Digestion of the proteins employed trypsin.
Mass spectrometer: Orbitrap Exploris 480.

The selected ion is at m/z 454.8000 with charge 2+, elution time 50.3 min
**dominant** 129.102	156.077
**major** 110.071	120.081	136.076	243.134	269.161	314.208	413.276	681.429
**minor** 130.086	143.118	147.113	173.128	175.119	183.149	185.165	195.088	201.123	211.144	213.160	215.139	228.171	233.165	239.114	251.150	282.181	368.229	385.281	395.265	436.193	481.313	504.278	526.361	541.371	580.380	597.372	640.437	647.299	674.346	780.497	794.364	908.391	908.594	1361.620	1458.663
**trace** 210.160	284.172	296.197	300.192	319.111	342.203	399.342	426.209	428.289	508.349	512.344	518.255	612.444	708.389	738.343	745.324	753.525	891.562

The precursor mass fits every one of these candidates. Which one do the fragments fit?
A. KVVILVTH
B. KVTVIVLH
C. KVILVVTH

KVTVIVLH (B). The number of matched b and y ions is 5 for A, 12 for B and 5 for C.

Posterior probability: 99%
Labelled peaks: 110.071 is imm H, 156.077 is y1, 210.160 is b2-H2O, 211.144 is b2-NH3, 228.171 is b2, 251.150 is y2-H2O, 269.161 is y2, 282.181 is int(VTV-H2O), 296.197 is int(TVI-H2O), 300.192 is int(VTV), 314.208 is int(TVI), 368.229 is y3, 413.276 is int(VTVI), 428.289 is b4, 481.313 is y4, 541.371 is b5, 580.380 is y5, 612.444 is a6, 640.437 is b6, 681.429 is y6, 753.525 is b7, 780.497 is y7, 908.594 is parent